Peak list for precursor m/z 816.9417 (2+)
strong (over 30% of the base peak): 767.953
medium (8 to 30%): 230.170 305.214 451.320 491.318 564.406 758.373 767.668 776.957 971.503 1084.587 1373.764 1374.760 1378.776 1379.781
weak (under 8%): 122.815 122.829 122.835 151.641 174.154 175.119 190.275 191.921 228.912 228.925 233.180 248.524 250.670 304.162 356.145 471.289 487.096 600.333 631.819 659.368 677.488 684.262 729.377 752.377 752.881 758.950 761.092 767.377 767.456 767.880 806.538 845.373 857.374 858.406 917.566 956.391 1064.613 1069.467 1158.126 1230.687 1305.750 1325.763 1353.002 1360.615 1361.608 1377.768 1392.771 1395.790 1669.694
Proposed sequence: [+304.2071]-PS[+79.9663]EEEIIK[+304.2071] [99%]
Molecular formula: C57[13C]14H120N11[15N]4O25P
Calculated monoisotopic mass: 1631.8669 Da
Explained intensity: 42%
Bonds covered: 5 of 7
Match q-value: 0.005
Taxon: Mus musculus
Peptide ends: one end was not made by the enzyme
Order not fixed by the main ion series: P1-S2
Peak labels: 451.320 y1; 564.406 y2; 677.488 y3; 806.538 y4; 1064.613 y6; 956.391 b5; 1069.467 b6; 917.566 y5-H2O; 471.289 b2-H3PO4; 600.333 b3-H3PO4; 729.377 b4-H3PO4; 858.406 b5-H3PO4; 971.503 b6-H3PO4; 1084.587 b7-H3PO4; 767.953 precursor-H3PO4^2; 305.214 cleaved tag

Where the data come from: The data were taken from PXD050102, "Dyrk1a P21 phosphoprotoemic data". The sample is from Mus musculus. Sample conditions: material: whole brain; time: postnatal day 21; extract: phosphopeptide immunoaffinity enrichment. The sample was digested using trypsin. The fragmentation method was HCD, and the measurements were made on Orbitrap Fusion.